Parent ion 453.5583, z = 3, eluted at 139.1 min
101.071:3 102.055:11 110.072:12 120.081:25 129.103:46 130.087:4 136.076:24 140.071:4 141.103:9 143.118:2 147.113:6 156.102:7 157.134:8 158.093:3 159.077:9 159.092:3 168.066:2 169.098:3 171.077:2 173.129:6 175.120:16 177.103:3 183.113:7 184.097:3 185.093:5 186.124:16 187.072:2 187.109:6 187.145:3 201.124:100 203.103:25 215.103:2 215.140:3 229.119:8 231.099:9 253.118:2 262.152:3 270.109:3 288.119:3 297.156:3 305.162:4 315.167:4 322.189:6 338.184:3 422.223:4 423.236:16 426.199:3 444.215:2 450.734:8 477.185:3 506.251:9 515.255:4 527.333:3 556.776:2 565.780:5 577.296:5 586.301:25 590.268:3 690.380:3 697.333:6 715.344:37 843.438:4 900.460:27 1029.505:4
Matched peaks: 175.120 -> y1 +R | 322.189 -> y2 +F | 423.236 -> y3 +T | 586.301 -> y4 +Y | 715.344 -> y5 +E | 843.438 -> y6 +K | 422.223 -> y6(2+) | 900.460 -> y7 +G | 450.734 -> y7(2+) | 1029.505 -> y8 +E | 515.255 -> y8(2+) | 565.780 -> y9(2+) +T | 229.119 -> b2 +DL | 158.093 -> y1-NH3 | 305.162 -> y2-NH3 | 697.333 -> y5-H2O | 506.251 -> y8-H2O(2+) | 556.776 -> y9-H2O(2+) | 201.124 -> a2 | 159.077 -> internal EG-CO | 186.124 -> internal GK | 187.072 -> internal EG | 187.145 -> internal LT-CO | 203.103 -> internal TE-CO | 215.140 -> internal LT | 231.099 -> internal TE | 270.109 -> internal TEG-H2O | 288.119 -> internal TEG | 297.156 -> internal EGK-H2O | 315.167 -> internal EGK | 102.055 -> imm E | 120.081 -> imm F | 136.076 -> imm Y
Sequence: DLTEGKEYTFR (prob. 99%)
Modified residues: none
Theoretical neutral mass: 1357.6514 Da
Precursor error: +1.2 ppm
Intensity explained: 72%
Bonds covered: 9 of 10
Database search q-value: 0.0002
Observed mass: 1357.653 Da
Stretches of unproven order: D1-L2

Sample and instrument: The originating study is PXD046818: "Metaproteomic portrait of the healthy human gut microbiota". Recorded for this sample: organism: human gut metagenome; material: feces; clinical group: healthy. Proteins were digested with trypsin. The measurements used orbitrap as the mass spectrometer and HCD for fragmentation.